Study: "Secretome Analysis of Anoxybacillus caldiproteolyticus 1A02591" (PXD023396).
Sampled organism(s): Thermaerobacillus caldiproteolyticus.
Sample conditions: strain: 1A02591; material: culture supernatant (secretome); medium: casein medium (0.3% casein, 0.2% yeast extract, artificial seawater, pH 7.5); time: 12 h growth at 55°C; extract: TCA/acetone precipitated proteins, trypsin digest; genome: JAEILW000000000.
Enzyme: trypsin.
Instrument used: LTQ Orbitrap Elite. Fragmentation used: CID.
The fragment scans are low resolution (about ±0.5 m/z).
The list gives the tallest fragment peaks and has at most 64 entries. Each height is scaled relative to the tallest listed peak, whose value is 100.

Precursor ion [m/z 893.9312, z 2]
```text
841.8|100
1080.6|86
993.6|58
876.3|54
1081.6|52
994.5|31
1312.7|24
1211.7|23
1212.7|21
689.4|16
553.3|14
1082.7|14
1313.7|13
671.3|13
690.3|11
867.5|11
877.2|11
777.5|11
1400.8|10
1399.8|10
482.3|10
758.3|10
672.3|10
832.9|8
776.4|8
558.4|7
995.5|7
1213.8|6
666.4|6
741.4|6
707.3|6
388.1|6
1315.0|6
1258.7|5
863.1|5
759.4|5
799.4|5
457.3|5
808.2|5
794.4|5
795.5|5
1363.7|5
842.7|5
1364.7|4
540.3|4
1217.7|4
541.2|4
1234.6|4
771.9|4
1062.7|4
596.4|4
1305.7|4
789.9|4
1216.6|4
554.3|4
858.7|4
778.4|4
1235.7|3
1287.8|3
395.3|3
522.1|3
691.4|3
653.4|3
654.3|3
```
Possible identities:
1) ATNTSTMSPTEIASFTK (firm)
Molecular formula: C75H123N19O29S
Matched intensity: 56%
Bond coverage: 10 of 16
Taxon: Thermaerobacillus caldiproteolyticus
Peptide ends: one end was not made by the enzyme
What each peak is: 395.3 = y3 +FTK | 482.3 = y4 +S | 553.3 = y5 +A | 666.4 = y6 +I | 795.5 = y7 +E | 993.6 = y9 +PT | 1080.6 = y10 +S | 1211.7 = y11 +M | 1312.7 = y12 +T | 1399.8 = y13 +S | 388.1 = b4 | 707.3 = b7 +STM | 794.4 = b8 +S | 1234.6 = b12 | 1305.7 = b13 +A | 777.5 = y7-H2O | 457.3 = b5-H2O | 558.4 = b6-H2O | 689.4 = b7-H2O | 776.4 = b8-H2O | 1216.6 = b12-H2O | 1217.7 = b12-NH3 | 554.3 = y5 13C | 994.5 = y9 13C | 1081.6 = y10 13C | 1212.7 = y11 13C | 1235.7 = b12 13C | 1313.7 = y12 13C | 1400.8 = y13 13C